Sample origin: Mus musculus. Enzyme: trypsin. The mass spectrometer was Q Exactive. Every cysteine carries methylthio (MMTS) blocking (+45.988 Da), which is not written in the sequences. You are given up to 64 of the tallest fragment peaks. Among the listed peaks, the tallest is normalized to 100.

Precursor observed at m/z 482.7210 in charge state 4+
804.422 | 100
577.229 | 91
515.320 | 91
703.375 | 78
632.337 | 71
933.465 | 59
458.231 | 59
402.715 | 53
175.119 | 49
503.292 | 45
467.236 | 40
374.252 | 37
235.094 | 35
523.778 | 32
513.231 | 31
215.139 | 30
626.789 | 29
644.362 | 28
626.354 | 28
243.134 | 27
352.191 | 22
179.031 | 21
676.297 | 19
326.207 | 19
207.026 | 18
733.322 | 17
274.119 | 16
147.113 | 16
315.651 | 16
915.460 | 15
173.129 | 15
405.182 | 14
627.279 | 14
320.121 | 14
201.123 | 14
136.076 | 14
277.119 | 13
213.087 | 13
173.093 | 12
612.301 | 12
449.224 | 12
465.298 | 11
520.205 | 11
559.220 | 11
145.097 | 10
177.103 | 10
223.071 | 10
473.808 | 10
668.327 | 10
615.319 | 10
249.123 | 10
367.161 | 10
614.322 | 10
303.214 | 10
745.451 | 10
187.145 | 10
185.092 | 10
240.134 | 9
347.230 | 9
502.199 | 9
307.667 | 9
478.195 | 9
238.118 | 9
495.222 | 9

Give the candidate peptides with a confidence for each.
KM[+15.9949]EDGVGCLETAEEAKR, very strong, 99%

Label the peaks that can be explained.
175.119 → y1
303.214 → y2
374.252 → y3
503.292 → y4
632.337 → y5
703.375 → y6
352.191 → y6^2+
804.422 → y7
402.715 → y7^2+
933.465 → y8
467.236 → y8^2+
523.778 → y9^2+
626.789 → y11^2+
405.182 → b3
520.205 → b4
577.229 → b5
676.297 → b6
733.322 → b7
367.161 → b7^2+
614.322 → y5-H2O
307.667 → y5-H2O^2+
915.460 → y8-H2O
458.231 → y8-H2O^2+
502.199 → b4-H2O
513.231 → b5-CH4SO
559.220 → b5-H2O
612.301 → b6-CH4SO
145.097 → int TA-CO
173.093 → int TA
179.031 → int GC-CO
207.026 → int GC
215.139 → int LE-CO
243.134 → int LE

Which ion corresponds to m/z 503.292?
m/z 503.292 is due to y4, that is, the last 4 residues (EAKR), charge 1+.